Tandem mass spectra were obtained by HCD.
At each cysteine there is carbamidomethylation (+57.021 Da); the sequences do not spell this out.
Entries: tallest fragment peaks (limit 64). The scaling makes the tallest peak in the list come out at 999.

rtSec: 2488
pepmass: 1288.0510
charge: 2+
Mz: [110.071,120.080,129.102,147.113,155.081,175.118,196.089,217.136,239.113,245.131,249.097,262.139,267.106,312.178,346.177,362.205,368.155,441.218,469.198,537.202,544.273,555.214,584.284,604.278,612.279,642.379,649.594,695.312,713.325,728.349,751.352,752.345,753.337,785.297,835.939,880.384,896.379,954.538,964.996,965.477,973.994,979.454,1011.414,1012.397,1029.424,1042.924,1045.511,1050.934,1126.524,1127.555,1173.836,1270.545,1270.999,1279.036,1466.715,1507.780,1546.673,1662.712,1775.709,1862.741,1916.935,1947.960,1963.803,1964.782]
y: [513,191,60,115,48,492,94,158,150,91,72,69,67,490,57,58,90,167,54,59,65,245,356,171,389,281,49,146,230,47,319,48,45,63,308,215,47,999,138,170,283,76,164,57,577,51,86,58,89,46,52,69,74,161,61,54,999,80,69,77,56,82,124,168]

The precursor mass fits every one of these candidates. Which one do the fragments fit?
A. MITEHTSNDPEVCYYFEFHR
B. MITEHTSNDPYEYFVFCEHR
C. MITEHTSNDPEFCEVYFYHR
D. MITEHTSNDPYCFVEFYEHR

Pick D, MITEHTSNDPYCFVEFYEHR. b and y ions with a match: 10 for A, 11 for B, 10 for C and 16 for D.

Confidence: 99%
Marked peaks: 110.07 is immonium H | 120.08 is immonium F | 175.12 is y1 | 217.14 is a2 | 239.11 is HT internal | 245.13 is b2 | 249.10 is EH-H2O internal | 267.11 is EH internal | 312.18 is y2 | 346.18 is b3 | 368.16 is TEH internal | 441.22 is y3 | 469.20 is TEHT internal | 584.28 is a5 | 604.28 is y4 | 612.28 is b5 | 695.31 is b6-H2O | 713.33 is b6 | 751.35 is y5 | 880.38 is y6 | 896.38 is b8-H2O | 979.45 is y7 | 1011.41 is b9-H2O | 1012.40 is b9-NH3 | 1029.42 is b9 | 1050.93 is y16++ | 1126.52 is y8 | 1279.04 is precursor-H2O++ | 1546.67 is y11 | 1775.71 is y13 | 1862.74 is y14 | 1963.80 is y15